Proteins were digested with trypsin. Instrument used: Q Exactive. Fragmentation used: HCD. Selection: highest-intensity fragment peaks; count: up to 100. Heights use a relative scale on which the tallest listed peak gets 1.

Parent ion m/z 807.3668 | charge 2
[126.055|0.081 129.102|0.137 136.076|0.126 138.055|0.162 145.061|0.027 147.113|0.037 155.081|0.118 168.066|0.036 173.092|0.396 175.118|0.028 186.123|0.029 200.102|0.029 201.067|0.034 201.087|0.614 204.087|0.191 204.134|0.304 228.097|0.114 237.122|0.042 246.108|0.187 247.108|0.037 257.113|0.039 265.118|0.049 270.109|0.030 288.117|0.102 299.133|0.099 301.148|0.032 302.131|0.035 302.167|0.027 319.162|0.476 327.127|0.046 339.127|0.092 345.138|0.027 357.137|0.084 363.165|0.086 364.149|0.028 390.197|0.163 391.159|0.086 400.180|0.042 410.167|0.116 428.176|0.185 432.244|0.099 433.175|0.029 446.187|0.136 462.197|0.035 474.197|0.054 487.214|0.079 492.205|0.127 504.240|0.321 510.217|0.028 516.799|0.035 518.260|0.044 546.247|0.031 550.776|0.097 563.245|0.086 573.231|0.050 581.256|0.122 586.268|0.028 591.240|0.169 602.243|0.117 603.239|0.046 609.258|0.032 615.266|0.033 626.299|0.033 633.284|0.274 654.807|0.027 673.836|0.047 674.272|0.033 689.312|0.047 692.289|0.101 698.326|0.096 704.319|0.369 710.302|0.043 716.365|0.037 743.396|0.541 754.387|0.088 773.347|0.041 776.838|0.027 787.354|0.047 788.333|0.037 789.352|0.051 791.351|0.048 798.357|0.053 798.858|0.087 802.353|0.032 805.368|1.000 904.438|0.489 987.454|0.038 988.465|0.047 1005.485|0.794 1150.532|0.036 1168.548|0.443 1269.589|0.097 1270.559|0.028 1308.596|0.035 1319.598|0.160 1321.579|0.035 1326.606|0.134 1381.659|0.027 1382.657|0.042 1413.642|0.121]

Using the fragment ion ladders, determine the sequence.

Precursor at m/z 807.3668 and 2+, hence neutral mass 1612.719 Da.

y series read C-terminus first; origin at water plus a proton (19.018):
y1 147.113: +128.095 = K
y2 204.134: +57.021 = G
y3 319.162: +115.028 = tentatively D
y4 390.197: +71.035 = A
y5 504.240: +114.043 = N
y6 633.284: +129.044 = E
y7 704.319: +71.035 = A
y8 805.368: +101.049 = T
y9 904.438: +99.070 = V
y10 1005.485: +101.047 = T
y11 1168.548: +163.063 = Y
y12 1269.589: +101.041 = T
y13 1326.606: +57.017 = G
y14 1413.642: +87.036 = S
From the final y ion to the whole peptide (MH+): 200.08 = a gap, perhaps A + E

Series: b; read from: N-terminus; start: a proton (1.007):
b2 201.087: +200.080 = a gap, perhaps A + E
b3 288.117: +87.030 = S
b4 345.138: +57.021 = G
b5 446.187: +101.049 = T
b6 609.258: +163.071 = Y
b7 710.302: +101.044 = T

Combined: <gap 200.080>SGTYTVTAENA<gap 115.028>GK. These steps give only the mass of each gap.

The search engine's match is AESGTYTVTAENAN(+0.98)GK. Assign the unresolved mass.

200.080 = AE (calculated 200.080)
115.028 = N(+0.98) (calculated 115.027)
Its calculated mass is 1612.722 Da, and the precursor gives 1612.719.

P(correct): 99%
Matched peaks: 147.11 (y1); 204.13 (y2); 319.16 (y3); 390.20 (y4); 504.24 (y5); 633.28 (y6); 704.32 (y7); 805.37 (y8); 904.44 (y9); 1005.49 (y10); 1168.55 (y11); 1269.59 (y12); 1326.61 (y13); 1413.64 (y14); 201.09 (b2); 288.12 (b3); 345.14 (b4); 446.19 (b5); 609.26 (b6); 710.30 (b7); 129.10 (y1-H2O); 186.12 (y2-H2O); 301.15 (y3-H2O); 302.13 (y3-NH3); 487.21 (y5-NH3); 615.27 (y6-H2O); 787.35 (y8-H2O); 788.33 (y8-NH3); 988.47 (y10-NH3); 1150.53 (y11-H2O); 626.30 (y12-H2O^2+); 1308.60 (y13-H2O); 654.81 (y13-H2O^2+); 698.33 (y14-H2O^2+); 270.11 (b3-H2O); 327.13 (b4-H2O); 428.18 (b5-H2O); 591.24 (b6-H2O); 692.29 (b7-H2O); 791.35 (b8-H2O); 173.09 (a2); 581.26 (a6); 798.36 (precursor-H2O^2+); 798.86 (precursor-NH3^2+); 145.06 (internal-SG); 228.10 (internal-SGT-H2O); 237.12 (internal-TY-CO); 246.11 (internal-SGT); 247.11 (internal-TY-H2O); 265.12 (internal-TY); 136.08 (immonium Y)